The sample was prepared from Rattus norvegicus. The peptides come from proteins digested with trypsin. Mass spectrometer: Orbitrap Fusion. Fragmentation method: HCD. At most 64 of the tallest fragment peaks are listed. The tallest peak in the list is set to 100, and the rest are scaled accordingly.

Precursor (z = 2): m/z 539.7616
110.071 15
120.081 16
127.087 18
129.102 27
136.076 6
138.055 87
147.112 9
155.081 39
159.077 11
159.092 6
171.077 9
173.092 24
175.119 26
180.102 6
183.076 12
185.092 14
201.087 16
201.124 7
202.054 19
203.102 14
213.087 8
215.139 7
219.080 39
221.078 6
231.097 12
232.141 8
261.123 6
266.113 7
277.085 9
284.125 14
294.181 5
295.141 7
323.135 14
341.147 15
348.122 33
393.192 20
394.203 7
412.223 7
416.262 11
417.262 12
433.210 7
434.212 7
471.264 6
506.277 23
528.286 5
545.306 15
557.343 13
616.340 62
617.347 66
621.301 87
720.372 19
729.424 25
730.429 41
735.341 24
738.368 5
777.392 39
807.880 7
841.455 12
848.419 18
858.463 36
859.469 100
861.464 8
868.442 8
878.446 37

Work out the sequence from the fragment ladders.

Precursor neutral mass is 1077.509 Da (m/z 539.7616, charge state 2+).

y series, C-terminal end first, starting from the mass of water plus a proton (19.018):
y1 175.119: +156.101 = R
y3 393.192: +218.073 = perhaps A + M(+15.99), or M + S (order unknown)
y4 506.277: +113.085 = L/I
y5 621.301: +115.024 = D
y6 720.372: +99.071 = V
y7 777.392: +57.020 = G
y8 878.446: +101.054 = T
From the end of the y ladder to the whole peptide (MH+): 200.07 = perhaps A + E (order unknown)

Putting the steps together: <200.07>TGVDL<218.073>R. This is not a full sequence. L = Leu or Ile.

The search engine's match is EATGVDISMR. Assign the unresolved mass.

Gap 200.07 -> EA (200.080)
Gap 218.073 -> SM (218.073)
Peptide mass: 1077.512 Da (calculated).

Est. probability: 0.99
Matched peaks:
* 173.092 = a_2
* 175.119 = y_1
* 183.076 = b_2-H2O
* 201.087 = b_2
* 284.125 = b_3-H2O
* 341.147 = b_4-H2O
* 393.192 = y_3
* 506.277 = y_4
* 621.301 = y_5
* 720.372 = y_6
* 777.392 = y_7
* 878.446 = y_8
Likely interfering peptide: AM(+15.99)EIAEALGR (2+, m/z 538.77): b_2 219.080, y_2 232.141, b_3 348.122, y_4 416.262, y_5 545.306, y_6 616.340, y_7 729.424, y_8 858.463